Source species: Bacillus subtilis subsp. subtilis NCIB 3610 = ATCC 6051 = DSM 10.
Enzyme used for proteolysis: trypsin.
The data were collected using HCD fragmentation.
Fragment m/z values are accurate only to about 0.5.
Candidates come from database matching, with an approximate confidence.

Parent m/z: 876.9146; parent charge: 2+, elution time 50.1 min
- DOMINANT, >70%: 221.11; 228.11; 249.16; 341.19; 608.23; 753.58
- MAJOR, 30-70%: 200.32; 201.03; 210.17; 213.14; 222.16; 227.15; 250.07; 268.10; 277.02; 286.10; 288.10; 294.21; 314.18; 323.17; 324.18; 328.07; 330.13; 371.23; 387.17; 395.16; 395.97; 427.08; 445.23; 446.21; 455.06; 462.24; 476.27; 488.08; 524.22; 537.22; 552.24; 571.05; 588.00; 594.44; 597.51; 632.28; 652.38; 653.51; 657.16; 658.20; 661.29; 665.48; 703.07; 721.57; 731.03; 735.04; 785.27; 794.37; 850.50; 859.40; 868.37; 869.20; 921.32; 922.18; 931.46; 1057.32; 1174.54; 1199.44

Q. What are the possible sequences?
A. (pyro)-QHPELDHLFEETFK
Confidence: very high, 99%
Other possibilities: nothing close

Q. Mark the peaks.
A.
221.11  a2
249.16  b2
294.21  y2
395.16  y3
524.22  y4
653.51  y5
868.37  parent-H2O²⁺

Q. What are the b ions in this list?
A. b2.